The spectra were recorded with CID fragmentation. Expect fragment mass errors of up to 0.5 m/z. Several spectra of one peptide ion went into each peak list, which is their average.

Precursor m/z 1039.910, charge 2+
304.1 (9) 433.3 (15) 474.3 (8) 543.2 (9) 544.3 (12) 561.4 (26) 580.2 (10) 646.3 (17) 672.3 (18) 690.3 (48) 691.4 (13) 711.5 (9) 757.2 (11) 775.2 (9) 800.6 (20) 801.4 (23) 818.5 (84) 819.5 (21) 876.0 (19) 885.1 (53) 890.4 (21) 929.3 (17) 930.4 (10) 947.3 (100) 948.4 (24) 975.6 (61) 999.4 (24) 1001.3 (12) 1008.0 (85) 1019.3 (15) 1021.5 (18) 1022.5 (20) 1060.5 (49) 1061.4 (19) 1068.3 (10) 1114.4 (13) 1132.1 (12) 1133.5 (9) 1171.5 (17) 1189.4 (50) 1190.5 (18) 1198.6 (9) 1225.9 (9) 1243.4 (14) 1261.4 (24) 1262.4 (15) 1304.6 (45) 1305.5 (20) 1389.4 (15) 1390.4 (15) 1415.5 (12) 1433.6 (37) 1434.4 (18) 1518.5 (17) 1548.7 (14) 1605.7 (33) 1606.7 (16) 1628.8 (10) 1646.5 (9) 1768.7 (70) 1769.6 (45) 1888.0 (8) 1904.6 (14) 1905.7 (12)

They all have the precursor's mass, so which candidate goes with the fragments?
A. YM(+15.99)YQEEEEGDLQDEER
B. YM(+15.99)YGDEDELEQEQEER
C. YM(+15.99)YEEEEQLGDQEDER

The peptide is YM(+15.99)YGDEDELEQEQEER (B). Ion types: b and y; matched: 8 for A, 25 for B and 6 for C.

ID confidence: 99%
What each peak is: y2 304.1; y3 433.3; b3 474.3; y4-H2O 543.2; y4-NH3 544.3; y4 561.4; b5 646.3; y5-H2O 672.3; y5 690.3; y5 M+1 691.4; b6-H2O 757.2; b6 775.2; y6-NH3 801.4; y6 818.5; y6 M+1 819.5; y14-H2O++ 876.0; y14++ 885.1; b7 890.4; y7-H2O 929.3; y7 947.3; y7 M+1 948.4; b8-H2O 1001.3; b8 1019.3; y8 1060.5; y8 M+1 1061.4; b9-H2O 1114.4; y9-H2O 1171.5; y9 1189.4; y9 M+1 1190.5; b10-H2O 1243.4; b10 1261.4; b10 M+1 1262.4; y10 1304.6; y10 M+1 1305.5; b11 1389.4; b11 M+1 1390.4; y11-H2O 1415.5; y11 1433.6; y11 M+1 1434.4; b12 1518.5; y12 1548.7; y13 1605.7; y13 M+1 1606.7; b13 1646.5; y14 1768.7; y14 M+1 1769.6; b15 1904.6; b15 M+1 1905.7